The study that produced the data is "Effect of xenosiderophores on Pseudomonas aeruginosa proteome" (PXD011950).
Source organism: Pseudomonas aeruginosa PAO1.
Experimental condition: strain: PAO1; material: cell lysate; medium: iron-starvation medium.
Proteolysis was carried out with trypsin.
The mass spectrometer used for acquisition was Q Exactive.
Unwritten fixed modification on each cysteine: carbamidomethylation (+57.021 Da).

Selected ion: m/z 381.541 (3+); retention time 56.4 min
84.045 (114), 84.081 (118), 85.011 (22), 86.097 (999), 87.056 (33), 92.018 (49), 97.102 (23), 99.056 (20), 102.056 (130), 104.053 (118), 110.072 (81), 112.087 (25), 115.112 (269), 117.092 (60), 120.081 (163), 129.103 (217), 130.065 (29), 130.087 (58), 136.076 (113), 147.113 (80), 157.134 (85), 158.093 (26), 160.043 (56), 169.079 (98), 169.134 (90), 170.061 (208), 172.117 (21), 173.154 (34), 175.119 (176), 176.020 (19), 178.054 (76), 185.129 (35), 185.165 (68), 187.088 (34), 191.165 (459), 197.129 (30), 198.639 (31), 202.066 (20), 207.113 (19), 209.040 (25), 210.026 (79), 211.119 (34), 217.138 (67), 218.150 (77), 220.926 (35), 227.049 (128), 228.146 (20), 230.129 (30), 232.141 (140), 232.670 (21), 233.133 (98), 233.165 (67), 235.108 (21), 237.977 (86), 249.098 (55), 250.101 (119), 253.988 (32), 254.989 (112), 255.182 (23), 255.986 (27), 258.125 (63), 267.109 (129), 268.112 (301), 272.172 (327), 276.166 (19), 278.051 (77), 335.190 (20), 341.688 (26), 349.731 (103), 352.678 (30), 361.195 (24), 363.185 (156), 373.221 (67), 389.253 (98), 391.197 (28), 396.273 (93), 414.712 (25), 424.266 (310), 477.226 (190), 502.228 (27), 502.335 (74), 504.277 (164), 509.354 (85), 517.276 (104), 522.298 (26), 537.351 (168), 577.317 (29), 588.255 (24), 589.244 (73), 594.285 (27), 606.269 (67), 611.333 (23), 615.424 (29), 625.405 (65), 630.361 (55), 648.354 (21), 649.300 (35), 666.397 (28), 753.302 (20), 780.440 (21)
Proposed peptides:
- ARPVLENMGR (99%)
Backbone bonds with an ion: 7 of 9 | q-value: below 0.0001 | Protein match: 3-hydroxyisobutyrate dehydrogenase (mmsB, P28811)
Ion assignments: Imm-L/I at 86.097, b4+ at 424.266, y4+ at 477.226, y1+ at 175.119, b5+ at 537.351, y3+ at 363.185, y2+ at 232.141, Imm-E at 102.056, Imm-M at 104.053, Imm-E-H2O at 84.045, a4+ at 396.273, a5+ at 509.354, y5-NH3+ at 589.244, y5+ at 606.269, b2-NH3+ at 211.119, Imm-N at 87.056, b6+ at 666.397, y1-NH3+ at 158.093, Imm-R-NH3 at 112.087, y5-H2O+ at 588.255, b7+ at 780.440, b2+ at 228.146